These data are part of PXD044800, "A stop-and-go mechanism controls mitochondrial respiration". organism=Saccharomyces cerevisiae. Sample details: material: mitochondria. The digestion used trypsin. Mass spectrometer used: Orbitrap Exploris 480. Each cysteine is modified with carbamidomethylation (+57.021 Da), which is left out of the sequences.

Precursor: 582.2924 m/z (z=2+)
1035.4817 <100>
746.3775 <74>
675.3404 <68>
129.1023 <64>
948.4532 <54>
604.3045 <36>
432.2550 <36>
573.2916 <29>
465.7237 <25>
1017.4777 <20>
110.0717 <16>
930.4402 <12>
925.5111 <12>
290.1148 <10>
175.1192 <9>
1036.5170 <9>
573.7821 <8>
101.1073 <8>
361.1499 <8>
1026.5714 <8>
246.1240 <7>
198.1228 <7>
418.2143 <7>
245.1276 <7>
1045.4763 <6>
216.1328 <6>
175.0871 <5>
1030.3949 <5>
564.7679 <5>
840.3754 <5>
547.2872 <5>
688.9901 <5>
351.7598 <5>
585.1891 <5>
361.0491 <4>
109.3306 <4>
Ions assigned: [(175.1192, "y1"), (432.2550, "y4"), (547.2872, "y5"), (604.3045, "y6"), (675.3404, "y7"), (746.3775, "y8"), (948.4532, "y9"), (1035.4817, "y10"), (216.1328, "b2"), (418.2143, "b3"), (245.1276, "y2-NH3"), (930.4402, "y9-H2O"), (465.7237, "y9-H2O²⁺"), (1017.4777, "y10-H2O"), (198.1228, "b2-H2O"), (101.1073, "a1"), (573.2916, "precursor-H2O²⁺"), (573.7821, "precursor-NH3²⁺"), (290.1148, "internal SW(ox)"), (361.1499, "internal SW(ox)A")]
Call: KSW(ox)AAGDAVSR [90%]
Mods: oxidation on W3
Calculated mass: 1162.5731 Da
Error: -2.4 ppm
Matched intensity: 76%
From protein: Probable 2-methylcitrate dehydratase (PDH1, Q12428)
Position in protein: 249-259
Order not fixed by the main ion series: A8-S10